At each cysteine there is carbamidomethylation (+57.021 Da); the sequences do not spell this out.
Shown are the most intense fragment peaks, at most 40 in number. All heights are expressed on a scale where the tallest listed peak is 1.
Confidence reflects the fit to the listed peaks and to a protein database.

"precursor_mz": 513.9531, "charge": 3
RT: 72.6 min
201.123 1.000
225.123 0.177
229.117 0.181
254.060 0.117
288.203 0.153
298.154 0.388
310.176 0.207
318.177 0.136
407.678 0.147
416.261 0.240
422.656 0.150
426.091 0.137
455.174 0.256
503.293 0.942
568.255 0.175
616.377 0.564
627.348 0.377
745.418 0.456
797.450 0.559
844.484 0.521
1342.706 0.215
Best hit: [Gln->pyro-Glu]-QLDDLKVELSQLR
Confidence: secure
Modified residues: cyclisation to pyroglutamate on the N-terminus
Formula: C67H114N18O23
Calculated mass: 1538.8304 Da
Precursor mass error: +4.6 ppm
Share of listed intensity explained: 66%
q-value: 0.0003
Residues the ladder does not order: Q1-L2, L12-R13
Peak annotations: [(288.203, "y2"), (416.261, "y3"), (503.293, "y4"), (616.377, "y5"), (745.418, "y6"), (844.484, "y7"), (225.123, "b2"), (455.174, "b4"), (568.255, "b5"), (201.123, "internal LS"), (229.117, "internal LD")]

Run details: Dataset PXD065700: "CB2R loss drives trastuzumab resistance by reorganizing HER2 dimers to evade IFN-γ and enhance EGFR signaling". The analysed material came from Homo sapiens. Sample details: strain: HEK293T; material: cells; genotype: wild type. The proteins had been digested by trypsin. The peptide ions were fragmented by HCD; the mass spectrometer was Q Exactive.